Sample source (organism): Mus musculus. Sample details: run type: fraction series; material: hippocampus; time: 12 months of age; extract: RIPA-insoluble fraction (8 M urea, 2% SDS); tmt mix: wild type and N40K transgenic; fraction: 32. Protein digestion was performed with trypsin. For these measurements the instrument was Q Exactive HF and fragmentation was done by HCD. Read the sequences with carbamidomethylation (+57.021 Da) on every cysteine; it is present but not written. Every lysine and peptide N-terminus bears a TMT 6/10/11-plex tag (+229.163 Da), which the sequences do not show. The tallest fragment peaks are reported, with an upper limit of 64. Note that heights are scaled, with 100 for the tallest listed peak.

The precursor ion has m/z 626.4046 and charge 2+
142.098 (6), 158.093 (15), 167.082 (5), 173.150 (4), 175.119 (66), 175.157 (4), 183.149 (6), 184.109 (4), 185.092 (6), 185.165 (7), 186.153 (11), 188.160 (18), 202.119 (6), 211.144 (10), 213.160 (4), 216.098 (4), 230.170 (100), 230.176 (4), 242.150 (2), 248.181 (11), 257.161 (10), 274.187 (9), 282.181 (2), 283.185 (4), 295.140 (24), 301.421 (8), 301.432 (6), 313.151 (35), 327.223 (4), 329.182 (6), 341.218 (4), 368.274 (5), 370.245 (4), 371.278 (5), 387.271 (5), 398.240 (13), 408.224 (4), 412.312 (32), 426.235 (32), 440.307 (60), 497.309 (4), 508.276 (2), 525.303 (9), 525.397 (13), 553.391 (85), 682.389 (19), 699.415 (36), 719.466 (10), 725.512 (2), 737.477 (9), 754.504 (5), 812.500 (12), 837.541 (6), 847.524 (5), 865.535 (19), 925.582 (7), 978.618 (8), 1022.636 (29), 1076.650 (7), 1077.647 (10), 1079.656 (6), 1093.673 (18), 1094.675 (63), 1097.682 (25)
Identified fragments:
y1-NH3	158.093
int PS-H2O	167.082
y1	175.119
int LP-CO	183.149
int PS	185.092
int LV-CO	185.165
int LP	211.144
int LV	213.160
int SQ	216.098
intact tag	230.170
int QL	242.150
y2-NH3	257.161
y2	274.187
int PSQ-H2O	295.140
int PSQ	313.151
b1	327.223
int SQL	329.182
int QLV	341.218
y3-NH3	370.245
y3	387.271
y7-NH3²⁺	398.240
a2	412.312
int LPSQ	426.235
b2	440.307
int PSQLV	525.303
a3	525.397
b3	553.391
y6-NH3	682.389
y6	699.415
b5-H2O	719.466
b5	737.477
y7	812.500
a6	837.541
b6-H2O	847.524
b6	865.535
y8	925.582
b7	978.618
Putative peptide: PLLPSQLVR
Assignment confidence: firm, 99%
Calculated mass: 1250.7913 Da
Precursor mass error: +2.6 ppm
Share of listed intensity explained: 72%
Bonds covered: 7 of 8
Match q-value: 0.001
Source protein: Insulin-degrading enzyme (Ide, Q9JHR7)
Location: 757-765
Taxon: Mus musculus
Observed mass: 1250.795 Da